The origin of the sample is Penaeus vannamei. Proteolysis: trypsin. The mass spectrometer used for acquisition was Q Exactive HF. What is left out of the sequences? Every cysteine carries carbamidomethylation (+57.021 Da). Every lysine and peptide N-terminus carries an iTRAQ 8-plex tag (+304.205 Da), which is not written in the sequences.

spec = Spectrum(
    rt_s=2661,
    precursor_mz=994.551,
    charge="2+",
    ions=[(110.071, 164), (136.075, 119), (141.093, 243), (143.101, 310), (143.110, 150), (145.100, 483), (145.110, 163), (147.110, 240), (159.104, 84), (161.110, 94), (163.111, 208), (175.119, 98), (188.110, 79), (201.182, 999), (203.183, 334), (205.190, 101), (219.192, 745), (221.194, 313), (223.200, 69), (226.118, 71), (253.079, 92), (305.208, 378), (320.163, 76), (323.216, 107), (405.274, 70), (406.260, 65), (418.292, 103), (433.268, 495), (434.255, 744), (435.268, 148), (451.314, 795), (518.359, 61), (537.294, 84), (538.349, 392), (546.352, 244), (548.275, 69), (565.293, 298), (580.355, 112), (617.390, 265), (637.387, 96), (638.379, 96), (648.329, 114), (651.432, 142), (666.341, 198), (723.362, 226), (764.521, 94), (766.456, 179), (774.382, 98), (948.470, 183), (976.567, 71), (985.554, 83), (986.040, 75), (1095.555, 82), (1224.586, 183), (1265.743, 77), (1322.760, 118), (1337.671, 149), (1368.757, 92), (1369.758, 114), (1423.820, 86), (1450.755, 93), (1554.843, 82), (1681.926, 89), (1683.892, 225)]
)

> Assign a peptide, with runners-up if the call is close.
#1 EMTGPQFELISK (confidence 0.99)

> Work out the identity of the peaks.
a1 (406.26), b1 (434.26), y1 (451.31), a2 (537.29), y2 (538.35), b2 (565.29), b3-18 (648.33), y3 (651.43), b3 (666.34), b4 (723.36), y4 (764.52), b6 (948.47), precursor-18^2 (985.55), precursor-17^2 (986.04), b7 (1095.56), b8 (1224.59), y8 (1265.74), y9 (1322.76), b9 (1337.67), y10 (1423.82), b10 (1450.76), y11 (1554.84)

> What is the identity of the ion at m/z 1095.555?
What appears at m/z 1095.555 is b7, namely the first 7 residues (EMTGPQF), charge 1+.

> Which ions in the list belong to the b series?
b1, b2, b3, b4, b6, b7, b8, b9 and b10.

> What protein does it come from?
FACT complex subunit SSRP1 (C7M84_006151, A0A423TG17), residues 308 to 319.